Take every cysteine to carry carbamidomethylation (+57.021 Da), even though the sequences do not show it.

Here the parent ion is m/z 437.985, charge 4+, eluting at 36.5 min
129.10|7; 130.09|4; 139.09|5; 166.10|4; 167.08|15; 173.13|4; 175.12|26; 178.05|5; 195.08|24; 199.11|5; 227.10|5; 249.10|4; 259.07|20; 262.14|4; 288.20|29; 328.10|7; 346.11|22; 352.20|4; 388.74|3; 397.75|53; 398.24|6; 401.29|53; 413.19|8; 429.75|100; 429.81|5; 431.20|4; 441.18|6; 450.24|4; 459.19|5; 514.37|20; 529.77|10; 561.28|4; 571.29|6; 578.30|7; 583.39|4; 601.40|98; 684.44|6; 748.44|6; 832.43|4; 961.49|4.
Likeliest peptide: LQHAQLPEEAKELDK
Confidence: 0.90
Next best: -
Elemental formula: C76H125N21O26
Calculated mass: 1747.9105 Da
Bond coverage: 7 of 14
Peak labels:
y1-H2O 129.10
y1-NH3 130.09
y2 262.14
y6²⁺ 352.20
b4 450.24
y9²⁺ 529.77
b5-NH3 561.28
b5 578.30
y7 832.43
y8 961.49
Looks chimeric with: QM[Oxidation]SLLLR, charge 2, m/z 438.75; its peaks: y1 175.12, y2 288.20, y3 401.29, y4 514.37, y5 601.40, y6 748.44

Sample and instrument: The analysed material came from Lathyrus oleraceus. Digestion of the proteins employed trypsin. Mass spectrometer used: Orbitrap Eclipse.